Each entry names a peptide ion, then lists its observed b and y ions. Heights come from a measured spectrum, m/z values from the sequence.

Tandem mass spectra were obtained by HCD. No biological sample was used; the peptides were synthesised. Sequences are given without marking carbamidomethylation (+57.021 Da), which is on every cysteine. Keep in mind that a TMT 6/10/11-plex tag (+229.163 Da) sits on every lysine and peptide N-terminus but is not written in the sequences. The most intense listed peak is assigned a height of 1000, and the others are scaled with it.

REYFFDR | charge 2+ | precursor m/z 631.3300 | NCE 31
peak 175.119 1000 y1
peak 290.146 20 y2
peak 386.271 80 b1
peak 486.761 10 b5++
peak 515.314 40 b2
peak 544.274 230 b6++
peak 584.283 10 y4
peak 747.346 50 y5
peak 825.446 20 b4
peak 876.389 80 y6
peak 972.514 20 b5
peak 1087.541 860 b6

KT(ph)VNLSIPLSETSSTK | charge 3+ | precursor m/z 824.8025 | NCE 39
peak 294.218 130 b1++
peak 376.276 1000 y1
peak 384.725 270 b2++
peak 434.259 60 b3++
peak 477.323 300 y2
peak 491.280 300 b4++
peak 547.822 170 b5++
peak 564.355 420 y3
peak 587.428 140 b1
peak 591.338 90 b6++
peak 647.880 40 b7++
peak 651.387 510 y4
peak 752.435 430 y5
peak 796.465 50 b10++
peak 881.478 160 y6
peak 968.510 520 y7
peak 1081.594 150 y8
peak 1178.647 570 y9

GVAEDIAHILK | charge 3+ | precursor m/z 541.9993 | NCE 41
peak 287.192 40 b1
peak 370.255 60 y4++
peak 376.276 330 y1
peak 386.260 110 b2
peak 457.297 110 b3
peak 489.360 700 y2
peak 511.777 40 b8++
peak 586.340 120 b4
peak 602.444 370 y3
peak 701.367 1000 b5
peak 739.503 70 y4
peak 810.540 30 y5
peak 814.451 280 b6
peak 885.488 360 b7

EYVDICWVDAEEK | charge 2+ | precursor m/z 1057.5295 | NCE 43
peak 359.213 1000 b1
peak 376.276 360 y1
peak 505.318 190 y2
peak 522.276 600 b2
peak 621.345 180 b3
peak 634.361 70 y3
peak 705.398 220 y4
peak 736.371 980 b4
peak 820.425 80 y5
peak 849.456 110 b5
peak 919.493 70 y6
peak 1009.486 90 b6
peak 1105.573 20 y7

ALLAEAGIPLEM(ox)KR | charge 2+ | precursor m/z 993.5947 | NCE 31
peak 175.119 229 y1
peak 301.207 657 b1
peak 414.291 943 b2
peak 527.375 914 b3
peak 532.377 114 y2
peak 598.413 643 b4
peak 679.412 143 y3
peak 727.455 857 b5
peak 798.492 586 b6
peak 843.495 100 y13++
peak 855.514 643 b7
peak 968.598 1000 b8
peak 1018.592 657 y6
peak 1188.697 200 y8
peak 1259.734 143 y9
peak 1388.777 114 y10
peak 1459.814 100 y11

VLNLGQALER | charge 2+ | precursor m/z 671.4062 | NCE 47
peak 175.119 1000 y1
peak 304.162 90 y2
peak 329.239 750 b1
peak 417.246 70 y3
peak 442.323 400 b2
peak 488.283 100 y4
peak 556.366 1000 b3
peak 616.341 30 y5
peak 669.450 240 b4
peak 673.363 120 y6
peak 726.471 340 b5
peak 786.447 70 y7
peak 854.530 180 b6
peak 900.490 80 y8
peak 925.567 50 b7
peak 1013.574 110 y9

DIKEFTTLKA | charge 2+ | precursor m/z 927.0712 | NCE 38
peak 345.197 1000 b1
peak 447.313 530 y2
peak 458.281 310 b2
peak 546.329 60 b5++
peak 560.397 300 y3
peak 647.376 100 b7++
peak 661.445 310 y4
peak 698.434 150 y8++
peak 754.976 810 y9++
peak 762.492 250 y5
peak 815.539 290 b3
peak 882.547 240 b9++
peak 909.561 330 y6
peak 944.582 480 b4
peak 1038.603 220 y7
peak 1192.698 210 b6
peak 1293.745 180 b7
peak 1406.830 160 b8

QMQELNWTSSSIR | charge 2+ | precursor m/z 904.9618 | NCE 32
peak 175.119 667 y1
peak 358.229 1000 b1
peak 462.267 167 y4
peak 489.269 500 b2
peak 549.299 167 y5
peak 617.328 333 b3
peak 650.347 167 y6
peak 746.370 667 b4
peak 836.426 333 y7
peak 859.455 500 b5
peak 950.469 333 y8
peak 973.497 667 b6
peak 1063.553 500 y9
peak 1159.577 333 b7
peak 1192.596 333 y10
peak 1260.624 167 b8
peak 1320.654 500 y11
peak 1451.695 833 y12
peak 1634.805 167 b12